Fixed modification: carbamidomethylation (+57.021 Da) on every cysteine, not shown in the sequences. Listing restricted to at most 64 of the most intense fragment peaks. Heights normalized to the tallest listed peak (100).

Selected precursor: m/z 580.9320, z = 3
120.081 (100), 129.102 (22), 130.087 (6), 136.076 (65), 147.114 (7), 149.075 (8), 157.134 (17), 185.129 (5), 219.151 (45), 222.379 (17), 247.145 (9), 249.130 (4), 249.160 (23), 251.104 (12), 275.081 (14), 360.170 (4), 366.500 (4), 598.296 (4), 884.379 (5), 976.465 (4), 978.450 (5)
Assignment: FVMCGGISQYNAEHK (prob. 0.90)
Mods: only the fixed ones; Molecular formula: C75H113N21O23S2; Theoretical neutral mass: 1739.7760 Da; Backbone bonds with an ion: 4 of 14; Protein: Dehydrogenase FUB6 (SMACR_08726, A0A8S8ZAX0); Protein's organism: Sordaria macrospora; Order taken from the database: F1-V2, M3-I7, S8-Y10, N11-H14
Identified fragments: 120.081 [imm(F)], 136.076 [imm(Y)], 219.151 [a2], 129.102 [y1-H2O], 275.081 [int CGG], 247.145 [b2], 147.114 [y1], 130.087 [y1-NH3], 976.465 [y8], 360.170 [b3-H2O], 598.296 [y5]

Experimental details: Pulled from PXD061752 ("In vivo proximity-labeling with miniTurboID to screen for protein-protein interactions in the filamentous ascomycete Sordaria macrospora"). The analysed material came from Sordaria macrospora. Peptides were generated by digestion with trypsin. Spectrometer: Q Exactive HF. The software merged each recognised isotope cluster into one peak at charge 1.